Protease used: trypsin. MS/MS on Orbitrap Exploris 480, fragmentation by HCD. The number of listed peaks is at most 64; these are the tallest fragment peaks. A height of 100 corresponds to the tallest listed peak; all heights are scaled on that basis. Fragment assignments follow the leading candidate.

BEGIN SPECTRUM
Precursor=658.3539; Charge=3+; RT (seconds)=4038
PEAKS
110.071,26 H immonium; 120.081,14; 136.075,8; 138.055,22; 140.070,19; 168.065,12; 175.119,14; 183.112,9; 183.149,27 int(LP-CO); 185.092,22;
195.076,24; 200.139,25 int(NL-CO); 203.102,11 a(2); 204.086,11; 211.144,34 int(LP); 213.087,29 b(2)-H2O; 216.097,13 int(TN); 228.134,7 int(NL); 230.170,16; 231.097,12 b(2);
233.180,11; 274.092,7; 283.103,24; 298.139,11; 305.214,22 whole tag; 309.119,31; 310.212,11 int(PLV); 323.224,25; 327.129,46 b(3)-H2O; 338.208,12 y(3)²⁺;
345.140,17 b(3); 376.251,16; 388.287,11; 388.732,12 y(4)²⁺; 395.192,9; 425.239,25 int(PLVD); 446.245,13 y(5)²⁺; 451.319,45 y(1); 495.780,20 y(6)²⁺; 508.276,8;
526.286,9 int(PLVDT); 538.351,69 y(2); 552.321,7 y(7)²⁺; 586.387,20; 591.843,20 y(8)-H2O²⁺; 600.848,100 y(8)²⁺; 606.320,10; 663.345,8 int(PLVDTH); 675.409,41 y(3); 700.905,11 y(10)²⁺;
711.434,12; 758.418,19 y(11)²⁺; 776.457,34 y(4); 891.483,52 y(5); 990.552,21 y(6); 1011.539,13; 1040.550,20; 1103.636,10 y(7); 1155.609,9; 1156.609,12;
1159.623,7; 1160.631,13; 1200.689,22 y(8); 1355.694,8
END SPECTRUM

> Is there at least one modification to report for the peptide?
The answer is yes: a TMTpro tag on K15.

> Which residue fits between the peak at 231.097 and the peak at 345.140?
A gap of 114.043 fits asparagine (N), residue mass 114.043.

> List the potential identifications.
1. ETNLDSLPLVDTHSK(tmtpro) (secure, 99%)

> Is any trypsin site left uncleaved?
Zero missed sites.

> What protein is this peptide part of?
Vimentin (VIM, P08670), residues 425 to 439.